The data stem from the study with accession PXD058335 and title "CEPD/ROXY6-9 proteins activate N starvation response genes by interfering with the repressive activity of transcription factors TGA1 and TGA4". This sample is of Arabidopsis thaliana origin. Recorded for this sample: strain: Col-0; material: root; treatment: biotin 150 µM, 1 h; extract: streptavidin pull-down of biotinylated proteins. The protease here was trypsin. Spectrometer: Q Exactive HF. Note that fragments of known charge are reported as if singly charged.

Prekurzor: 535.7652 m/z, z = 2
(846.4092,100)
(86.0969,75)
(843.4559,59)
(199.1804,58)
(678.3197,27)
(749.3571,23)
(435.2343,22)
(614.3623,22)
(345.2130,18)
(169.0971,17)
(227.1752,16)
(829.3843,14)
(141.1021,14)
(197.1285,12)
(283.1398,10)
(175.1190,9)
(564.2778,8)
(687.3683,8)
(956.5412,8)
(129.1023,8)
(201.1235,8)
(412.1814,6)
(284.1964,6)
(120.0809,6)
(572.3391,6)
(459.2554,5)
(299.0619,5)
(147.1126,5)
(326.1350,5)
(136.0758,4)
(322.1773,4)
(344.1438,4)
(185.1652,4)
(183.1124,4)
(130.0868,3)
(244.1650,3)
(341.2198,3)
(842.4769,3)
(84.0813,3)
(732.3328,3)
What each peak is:
- y1, 175.1190
- y3, 435.2343
- y4, 564.2778
- y5, 678.3197
- y6, 749.3571
- y7, 846.4092
- b3, 322.1773
- y6-NH3, 732.3328
- y7-NH3, 829.3843
- a2, 197.1285
- internal PA-CO, 141.1021
- internal PA, 169.0971
- internal PAN, 283.1398
- internal PANE, 412.1814
- imm L/I, 86.0969
- imm Y, 136.0758
Possible peptides:
  [-17.0265]-QIPANEPYR: firm
Mods: cyclisation to pyroglutamate on the N-terminus
Calculated mass: 1069.5193 Da
Precursor mass error: -3.2 ppm
Share of listed intensity explained: 56%
Observed mass: 1069.516 Da
Order not shown by the fragments: Q1-I2, P7-Y8